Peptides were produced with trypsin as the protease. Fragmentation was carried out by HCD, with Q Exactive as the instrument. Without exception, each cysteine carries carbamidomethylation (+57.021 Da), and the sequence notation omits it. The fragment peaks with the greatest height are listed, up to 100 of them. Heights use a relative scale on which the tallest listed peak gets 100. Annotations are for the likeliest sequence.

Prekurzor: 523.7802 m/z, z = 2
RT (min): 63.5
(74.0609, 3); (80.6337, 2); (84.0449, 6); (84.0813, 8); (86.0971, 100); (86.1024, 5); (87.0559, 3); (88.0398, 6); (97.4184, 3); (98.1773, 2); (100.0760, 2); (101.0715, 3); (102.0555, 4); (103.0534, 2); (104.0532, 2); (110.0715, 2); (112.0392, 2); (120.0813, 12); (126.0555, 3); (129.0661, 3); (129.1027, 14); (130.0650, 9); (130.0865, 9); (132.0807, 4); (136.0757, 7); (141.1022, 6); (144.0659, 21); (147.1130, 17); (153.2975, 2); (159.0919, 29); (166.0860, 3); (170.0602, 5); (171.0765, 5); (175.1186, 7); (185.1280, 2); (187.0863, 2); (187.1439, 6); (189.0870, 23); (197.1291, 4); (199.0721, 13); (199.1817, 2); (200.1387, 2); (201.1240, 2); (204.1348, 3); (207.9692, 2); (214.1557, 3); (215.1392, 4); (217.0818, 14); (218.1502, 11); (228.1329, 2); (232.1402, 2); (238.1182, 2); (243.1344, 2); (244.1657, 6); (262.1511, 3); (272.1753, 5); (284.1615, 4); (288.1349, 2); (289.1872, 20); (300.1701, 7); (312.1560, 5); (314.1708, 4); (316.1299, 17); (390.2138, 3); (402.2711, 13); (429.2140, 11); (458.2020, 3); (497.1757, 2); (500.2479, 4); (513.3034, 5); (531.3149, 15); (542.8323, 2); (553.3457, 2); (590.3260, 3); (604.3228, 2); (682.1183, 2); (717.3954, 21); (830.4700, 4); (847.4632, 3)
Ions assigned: 147.1130 -> y1+ | 218.1502 -> y2+ | 289.1872 -> y3+ | 402.2711 -> y4+ | 531.3149 -> y5+ | 717.3954 -> y6+ | 830.4700 -> y7+ | 217.0818 -> b2+ | 129.1027 -> y1-H2O+ | 130.0865 -> y1-NH3+ | 200.1387 -> y2-H2O+ | 201.1240 -> y2-NH3+ | 513.3034 -> y5-H2O+ | 199.0721 -> b2-H2O+ | 312.1560 -> b3-H2O+ | 88.0398 -> a1+ | 189.0870 -> a2+ | 185.1280 -> IA internal | 187.1439 -> TL-CO internal | 197.1291 -> TL-H2O internal | 215.1392 -> TL internal | 243.1344 -> EI internal | 272.1753 -> LW-CO internal | 288.1349 -> WE-CO internal | 300.1701 -> LW internal | 314.1708 -> EIA internal | 316.1299 -> WE internal | 429.2140 -> LWE internal | 500.2479 -> WEIA internal | 74.0609 -> imm T | 84.0449 -> imm E-H2O | 84.0813 -> imm K-NH3 | 86.0971 -> imm L/I | 102.0555 -> imm E | 159.0919 -> imm W
Sequence: DTLWEIAAK
Probability correct: 0.99
Mods: none | Error: +1.4 ppm | Explained intensity: 71% | Backbone bonds with an ion: 7 of 8 | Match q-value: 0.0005 | Residues whose order the peaks leave open: D1-T2